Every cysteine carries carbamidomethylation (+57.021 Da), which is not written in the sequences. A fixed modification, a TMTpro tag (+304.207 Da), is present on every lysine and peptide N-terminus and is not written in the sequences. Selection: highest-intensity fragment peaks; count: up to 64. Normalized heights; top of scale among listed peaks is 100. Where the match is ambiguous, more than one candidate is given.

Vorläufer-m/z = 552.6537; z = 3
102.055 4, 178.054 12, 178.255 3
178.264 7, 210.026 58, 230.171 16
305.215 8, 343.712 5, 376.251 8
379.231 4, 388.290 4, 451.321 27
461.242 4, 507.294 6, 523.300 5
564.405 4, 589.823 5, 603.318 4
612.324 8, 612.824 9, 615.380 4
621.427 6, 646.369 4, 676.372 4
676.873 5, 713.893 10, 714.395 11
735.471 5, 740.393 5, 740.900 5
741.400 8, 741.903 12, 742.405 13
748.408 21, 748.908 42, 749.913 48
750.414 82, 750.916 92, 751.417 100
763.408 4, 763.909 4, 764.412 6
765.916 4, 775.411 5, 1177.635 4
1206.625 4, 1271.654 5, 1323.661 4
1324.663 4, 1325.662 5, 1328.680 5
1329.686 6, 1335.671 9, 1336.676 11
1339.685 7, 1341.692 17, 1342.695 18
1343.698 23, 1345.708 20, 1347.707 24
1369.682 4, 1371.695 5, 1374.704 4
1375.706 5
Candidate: AMREENGLK [0.90]
Molecular formula: C58[13C]14H124N16[15N]4O21S
Precursor mass error: +4.3 ppm
Matched intensity: 10%
Bonds covered: 6 of 8
Precursor neutral mass: 1654.939 Da
Stretches of unproven order: R3-E5
Annotated peaks:
y1 451.321
whole tag 305.215
b1 376.251
b2 507.294
y3 621.427
y4 735.471
b4-NH3 775.411
b5 2+ 461.242
b3-NH3 646.369
y2 564.405
immonium E 102.055
b8 2+ 603.318

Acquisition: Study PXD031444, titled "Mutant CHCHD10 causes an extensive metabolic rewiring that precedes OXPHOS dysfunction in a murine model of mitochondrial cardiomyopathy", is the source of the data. The sample was sourced from Mus musculus. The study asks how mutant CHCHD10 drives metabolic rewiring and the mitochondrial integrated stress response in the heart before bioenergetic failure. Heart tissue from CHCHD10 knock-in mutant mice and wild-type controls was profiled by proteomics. Protein digestion was performed with trypsin. Precursors were fragmented using HCD; instrument: Orbitrap Fusion Lumos.